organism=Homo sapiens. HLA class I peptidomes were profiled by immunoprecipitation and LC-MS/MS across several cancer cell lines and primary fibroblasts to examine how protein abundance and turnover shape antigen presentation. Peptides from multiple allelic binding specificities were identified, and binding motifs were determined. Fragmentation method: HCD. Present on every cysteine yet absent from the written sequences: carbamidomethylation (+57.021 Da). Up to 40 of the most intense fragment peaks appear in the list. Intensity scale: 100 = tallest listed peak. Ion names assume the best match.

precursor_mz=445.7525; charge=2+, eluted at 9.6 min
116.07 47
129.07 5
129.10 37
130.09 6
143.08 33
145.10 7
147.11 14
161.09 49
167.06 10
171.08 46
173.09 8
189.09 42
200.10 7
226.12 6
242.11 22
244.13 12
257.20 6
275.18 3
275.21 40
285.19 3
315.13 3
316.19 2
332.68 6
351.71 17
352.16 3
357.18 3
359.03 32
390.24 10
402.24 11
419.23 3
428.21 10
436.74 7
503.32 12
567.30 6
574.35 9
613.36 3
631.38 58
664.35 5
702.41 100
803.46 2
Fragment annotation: {"y1 +K": 147.11, "y2 +K": 275.21, "y3 +D": 390.24, "y4 +L": 503.32, "y5 +A": 574.35, "y6 +G": 631.38, "y6 2+": 316.19, "y7 +A": 702.41, "y7 2+": 351.71, "y8 +T": 803.46, "y8 2+": 402.24, "b2 +ST": 189.09, "y1-H2O": 129.10, "y1-NH3": 130.09, "y2-H2O": 257.20, "y6-H2O": 613.36, "b2-H2O": 171.08, "b3-H2O": 242.11, "a2": 161.09, "parent-H2O 2+": 436.74, "internal AG": 129.07, "internal TA-CO": 145.10, "internal TA": 173.09, "internal AGA": 200.10, "internal DK": 244.13, "internal GALD": 357.18}
Putative peptide: STAGALDKK
Confidence: confident
Calculated monoisotopic mass: 889.4869 Da
Precursor mass error: +4.0 ppm
Bonds covered: 8 of 8
Protein match: Volume-regulated anion channel subunit LRRC8C (LRRC8C, Q8TDW0)
Neutral mass: 889.490 Da